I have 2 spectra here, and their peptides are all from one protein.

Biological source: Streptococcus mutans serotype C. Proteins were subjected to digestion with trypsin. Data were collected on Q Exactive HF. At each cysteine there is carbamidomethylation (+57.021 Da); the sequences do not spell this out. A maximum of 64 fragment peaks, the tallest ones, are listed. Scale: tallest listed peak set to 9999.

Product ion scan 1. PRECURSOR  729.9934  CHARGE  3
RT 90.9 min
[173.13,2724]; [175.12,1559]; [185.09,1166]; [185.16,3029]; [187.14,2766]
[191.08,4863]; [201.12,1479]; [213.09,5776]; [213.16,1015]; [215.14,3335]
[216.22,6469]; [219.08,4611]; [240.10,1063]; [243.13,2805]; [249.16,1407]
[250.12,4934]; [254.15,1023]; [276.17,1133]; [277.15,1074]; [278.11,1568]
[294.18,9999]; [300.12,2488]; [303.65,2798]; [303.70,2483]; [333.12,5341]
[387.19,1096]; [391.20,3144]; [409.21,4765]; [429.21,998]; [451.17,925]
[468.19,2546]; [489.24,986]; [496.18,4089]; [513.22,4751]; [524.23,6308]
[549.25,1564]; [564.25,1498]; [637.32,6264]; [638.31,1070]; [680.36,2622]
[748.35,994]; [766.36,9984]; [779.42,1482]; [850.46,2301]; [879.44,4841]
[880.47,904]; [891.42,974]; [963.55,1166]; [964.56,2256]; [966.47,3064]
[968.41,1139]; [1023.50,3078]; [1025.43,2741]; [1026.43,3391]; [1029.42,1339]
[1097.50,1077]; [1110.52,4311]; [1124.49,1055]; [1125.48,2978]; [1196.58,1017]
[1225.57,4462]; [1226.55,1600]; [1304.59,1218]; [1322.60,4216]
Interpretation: SMNYLEQPDSGSIEIDDFK
Certainty: 0.99
Assigned peaks:
* 173.13 = int. SI-CO
* 185.09 = int. PD-CO
* 191.08 = a2
* 201.12 = int. SI
* 213.09 = int. PD
* 215.14 = int. LE-CO
* 219.08 = b2
* 243.13 = int. LE
* 250.12 = int. NY-CO
* 276.17 = y2-H2O
* 277.15 = y2-NH3
* 278.11 = int. NY
* 294.18 = y2
* 300.12 = int. PDS
* 333.12 = b3
* 387.19 = int. GSIE
* 391.20 = y3-H2O
* 409.21 = y3
* 496.18 = b4
* 524.23 = y4
* 637.32 = y5
* 748.35 = y6-H2O
* 766.36 = y6
* 879.44 = y7
* 966.47 = y8
* 1023.50 = y9
* 1110.52 = y10
* 1225.57 = y11
* 1304.59 = y12-H2O
* 1322.60 = y12

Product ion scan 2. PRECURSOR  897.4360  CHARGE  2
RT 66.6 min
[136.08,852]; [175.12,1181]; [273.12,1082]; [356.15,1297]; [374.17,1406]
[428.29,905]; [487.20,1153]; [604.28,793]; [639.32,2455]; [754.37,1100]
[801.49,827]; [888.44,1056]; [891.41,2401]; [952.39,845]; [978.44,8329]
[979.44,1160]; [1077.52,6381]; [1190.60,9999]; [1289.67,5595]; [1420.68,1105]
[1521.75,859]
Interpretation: SGQTMVLVSHDMSFVR
Certainty: 0.99
Assigned peaks:
* 175.12 = y1
* 273.12 = b3
* 356.15 = b4-H2O
* 374.17 = b4
* 487.20 = b5-H2O
* 604.28 = b6
* 639.32 = y5
* 754.37 = y6
* 888.44 = p-H2O++
* 891.41 = y7
* 978.44 = y8
* 1077.52 = y9
* 1190.60 = y10
* 1289.67 = y11
* 1420.68 = y12
* 1521.75 = y13

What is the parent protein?
Amino acid ABC transporter ATP-binding protein (IGS65_005605, A0AAX1K045).

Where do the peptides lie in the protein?
SMNYLEQPDSGSIEIDDFK (46-64), SGQTMVLVSHDMSFVR (188-203).

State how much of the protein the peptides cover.
Of 247 residues, they cover 35 (14%).